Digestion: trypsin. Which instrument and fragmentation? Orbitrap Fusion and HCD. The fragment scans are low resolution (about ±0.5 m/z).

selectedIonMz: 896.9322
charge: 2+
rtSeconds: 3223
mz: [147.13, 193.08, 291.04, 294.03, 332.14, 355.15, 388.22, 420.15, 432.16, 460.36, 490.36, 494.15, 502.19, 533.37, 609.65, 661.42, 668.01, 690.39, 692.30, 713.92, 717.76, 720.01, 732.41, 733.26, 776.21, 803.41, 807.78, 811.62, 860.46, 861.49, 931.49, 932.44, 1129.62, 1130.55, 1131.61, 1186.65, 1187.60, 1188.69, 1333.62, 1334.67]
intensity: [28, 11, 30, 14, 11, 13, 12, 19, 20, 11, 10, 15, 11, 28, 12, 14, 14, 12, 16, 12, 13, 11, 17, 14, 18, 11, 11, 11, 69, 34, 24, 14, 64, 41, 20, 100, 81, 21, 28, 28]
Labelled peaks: {"147.13": "y1 +K", "291.04": "y3 +GS", "420.15": "y4 +E", "533.37": "y5 +L", "661.42": "y6 +Q", "732.41": "y7 +A", "803.41": "y8 +A", "860.46": "y9 +G", "931.49": "y10 +A", "1129.62": "y12 +PT", "1186.65": "y13 +G", "1333.62": "y14 +F", "460.36": "b4", "432.16": "a4", "861.49": "y9+i", "932.44": "y10+i", "1130.55": "y12+i", "1187.60": "y13+i", "1334.67": "y14+i"}
Peptide: GLDC(pam)FGPTAGAAQLEGSK (prob. 70%)